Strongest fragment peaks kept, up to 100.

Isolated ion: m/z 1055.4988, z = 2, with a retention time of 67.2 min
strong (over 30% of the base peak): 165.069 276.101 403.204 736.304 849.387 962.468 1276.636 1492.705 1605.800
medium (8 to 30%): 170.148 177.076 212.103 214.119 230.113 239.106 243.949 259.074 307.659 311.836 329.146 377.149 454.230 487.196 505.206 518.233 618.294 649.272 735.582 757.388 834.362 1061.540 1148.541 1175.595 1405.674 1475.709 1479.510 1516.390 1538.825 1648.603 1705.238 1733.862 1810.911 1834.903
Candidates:
1) M(ox)QTQISETNVILSMDNNR (almost certain, 99%)
Mass error: -0.0 ppm | Cleavages seen: 14 of 17 | Protein's organism: Homo sapiens | Measured neutral mass: 2108.983 Da | Order not shown by the fragments: M1-Q2, N16-R18
Identified fragments: 1492.705 y13, 849.387 y7, 276.101 b2, 962.468 y8, 736.304 y6, 1276.636 y11, 1605.800 y14, 403.204 y3, 377.149 b3, 505.206 b4, 1405.674 y12, 1733.862 y15, 618.294 b5, 649.272 y5, 259.074 b2-NH3, 1834.903 y16, 1061.540 y9, 212.103 b2-CH4SO, 1175.595 y10, 230.113 internal QT, 487.196 b4-H2O, 214.119 internal NV, 834.362 b7, 1148.541 b10, 518.233 y4

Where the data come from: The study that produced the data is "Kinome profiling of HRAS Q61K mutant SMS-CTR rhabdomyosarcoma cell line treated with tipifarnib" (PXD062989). The sample under study is from Homo sapiens. The sample: strain: SMS-CTR; material: rhabdomyosarcoma cell line; genotype: HRAS Q61K mutant; extract: multiplexed kinase inhibitor bead enrichment. Digestion enzyme: trypsin. MS/MS on Q Exactive HF, fragmentation by HCD.